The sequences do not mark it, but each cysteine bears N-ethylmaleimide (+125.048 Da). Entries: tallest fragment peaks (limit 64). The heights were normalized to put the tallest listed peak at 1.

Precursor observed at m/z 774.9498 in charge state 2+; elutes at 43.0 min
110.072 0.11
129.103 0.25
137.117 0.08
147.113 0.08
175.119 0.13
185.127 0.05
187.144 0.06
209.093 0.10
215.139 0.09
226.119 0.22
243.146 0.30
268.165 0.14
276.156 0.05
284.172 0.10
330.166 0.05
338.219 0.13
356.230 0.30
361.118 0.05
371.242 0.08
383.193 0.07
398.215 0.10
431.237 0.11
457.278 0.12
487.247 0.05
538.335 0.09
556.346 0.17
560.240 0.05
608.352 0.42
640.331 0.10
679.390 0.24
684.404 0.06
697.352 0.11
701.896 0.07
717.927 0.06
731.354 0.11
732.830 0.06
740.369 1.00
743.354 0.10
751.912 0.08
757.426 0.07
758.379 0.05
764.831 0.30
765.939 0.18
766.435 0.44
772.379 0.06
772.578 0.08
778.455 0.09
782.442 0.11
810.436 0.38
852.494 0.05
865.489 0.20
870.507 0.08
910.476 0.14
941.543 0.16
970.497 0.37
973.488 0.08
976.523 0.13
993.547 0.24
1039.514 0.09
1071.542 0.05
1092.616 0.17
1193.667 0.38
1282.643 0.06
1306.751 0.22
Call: NKLTVQSVAPINHK
Probability correct: 0.99
Calculated monoisotopic mass: 1547.8784 Da
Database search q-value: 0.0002
Species: Drosophila melanogaster
Neutral mass: 1547.885 Da
Residues the ladder does not order: P10-I11
Peak annotations: 147.11: y1 | 284.17: y2 | 398.22: y3 | 608.35: y5 | 679.39: y6 | 778.46: y7 | 865.49: y8 | 993.55: y9 | 1092.62: y10 | 1193.67: y11 | 1306.75: y12 | 717.93: y13(2+) | 243.15: b2 | 356.23: b3 | 457.28: b4 | 556.35: b5 | 684.40: b6 | 870.51: b8 | 941.54: b9 | 701.90: b13(2+) | 129.10: y1-18 | 976.52: y9-17 | 226.12: b2-17 | 338.22: b3-18 | 538.34: b5-18 | 852.49: b8-18 | 765.94: precursor-18(2+) | 766.44: precursor-17(2+) | 187.14: internal LT-28 | 215.14: internal LT | 268.17: internal VAP | 110.07: H immonium

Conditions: The sample derives from Drosophila melanogaster. Conditions of this sample: strain: S2R+; material: cells; silac mix: Hakai knockdown (heavy) vs lacZ control knockdown (light), forward. The protease here was trypsin. Acquisition details: instrument Q Exactive Plus, fragmentation HCD.